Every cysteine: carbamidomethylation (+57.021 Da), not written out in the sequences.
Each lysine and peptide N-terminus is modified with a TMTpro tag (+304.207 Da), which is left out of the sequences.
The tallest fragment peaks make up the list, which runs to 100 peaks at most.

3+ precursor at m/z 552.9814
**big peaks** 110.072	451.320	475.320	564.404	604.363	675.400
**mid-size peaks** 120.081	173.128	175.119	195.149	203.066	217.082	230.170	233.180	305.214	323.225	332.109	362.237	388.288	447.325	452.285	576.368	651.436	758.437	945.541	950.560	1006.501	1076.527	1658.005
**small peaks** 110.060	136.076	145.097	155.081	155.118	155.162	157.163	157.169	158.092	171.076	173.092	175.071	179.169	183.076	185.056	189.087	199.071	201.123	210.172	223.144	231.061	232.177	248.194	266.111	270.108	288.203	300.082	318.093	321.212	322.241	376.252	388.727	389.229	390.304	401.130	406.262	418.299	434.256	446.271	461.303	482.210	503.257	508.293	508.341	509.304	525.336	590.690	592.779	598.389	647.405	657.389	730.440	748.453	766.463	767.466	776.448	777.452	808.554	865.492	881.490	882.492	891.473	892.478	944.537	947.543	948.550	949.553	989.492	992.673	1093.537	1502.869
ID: GLEATDDSLK
Confidence: secure, 99%
Modified residues: only the fixed ones | Elemental formula: C59[13C]14H123N13[15N]4O25 | Monoisotopic mass: 1655.9227 Da | Mass error: -0.2 ppm | Intensity explained: 62% | Backbone bonds with an ion: 9 of 9 | Protein: Alanine--tRNA ligase (AARS, A0A9F5IQQ0) | Organism: Python bivittatus
Peak identities:
- 145.097: int AT-CO
- 155.081: int AT-H2O
- 173.092: int AT
- 173.128: int SL-CO
- 175.071: int DS-CO
- 185.056: int DS-H2O
- 189.087: int TD-CO
- 199.071: int TD-H2O
- 201.123: int SL
- 203.066: int DS
- 217.082: int TD
- 231.061: int DD
- 300.082: int DDS-H2O
- 305.214: intact tag
- 318.093: int DDS
- 332.109: int TDD
- 362.237: b1
- 447.325: a2
- 451.320: y1
- 475.320: b2
- 564.404: y2
- 576.368: a3
- 604.363: b3
- 647.405: a4
- 651.436: y3
- 657.389: b4-H2O
- 675.400: b4
- 748.453: y4-H2O
- 758.437: b5-H2O
- 766.463: y4
- 776.448: b5
- 881.490: y5
- 891.473: b6
- 1006.501: b7
- 1093.537: b8

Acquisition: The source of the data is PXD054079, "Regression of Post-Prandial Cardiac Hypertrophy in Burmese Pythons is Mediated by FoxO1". Species of origin: Python bivittatus. Recorded for this sample: material: heart ventricle tissue; mixed: pooled feeding timepoints (TMT multiplex). Peptides were generated by digestion with trypsin. The spectra were recorded on Q Exactive HF-X. Charge deconvolution was applied to those fragments whose charge was readable.